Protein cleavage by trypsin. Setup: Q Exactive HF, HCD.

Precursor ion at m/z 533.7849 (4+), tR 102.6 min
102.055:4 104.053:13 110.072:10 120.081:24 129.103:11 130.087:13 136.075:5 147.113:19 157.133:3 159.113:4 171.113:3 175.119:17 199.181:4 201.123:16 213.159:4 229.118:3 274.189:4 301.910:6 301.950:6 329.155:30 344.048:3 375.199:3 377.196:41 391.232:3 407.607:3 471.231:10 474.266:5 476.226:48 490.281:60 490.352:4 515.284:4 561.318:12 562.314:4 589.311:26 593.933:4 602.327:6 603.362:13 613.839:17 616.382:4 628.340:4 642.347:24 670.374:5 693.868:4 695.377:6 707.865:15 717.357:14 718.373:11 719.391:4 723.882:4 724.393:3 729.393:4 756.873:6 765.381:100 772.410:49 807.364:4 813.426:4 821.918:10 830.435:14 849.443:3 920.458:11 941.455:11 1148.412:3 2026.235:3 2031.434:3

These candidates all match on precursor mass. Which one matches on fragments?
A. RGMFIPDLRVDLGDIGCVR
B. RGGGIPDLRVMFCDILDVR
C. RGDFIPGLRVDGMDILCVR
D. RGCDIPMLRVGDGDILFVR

C fits best.

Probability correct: 0.99
Interpreted peaks: 104.05 -> Imm-M | 120.08 -> Imm-F | 171.11 -> int(GL) | 175.12 -> y1 | 201.12 -> int(DI-28) | 229.12 -> int(DI) | 274.19 -> y2 | 329.16 -> b3 | 377.20 -> y3 | 476.23 -> b4 | 490.28 -> y4 | 515.28 -> y14^3 | 561.32 -> a5 | 589.31 -> b5 | 603.36 -> y5 | 613.84 -> b11^2 | 642.35 -> b12^2 | 695.38 -> y12^2 | 707.87 -> b13^2 | 723.88 -> y13^2 | 756.87 -> b14-17^2 | 765.38 -> b14^2 | 772.41 -> y14^2 | 821.92 -> b15^2 | 849.44 -> y7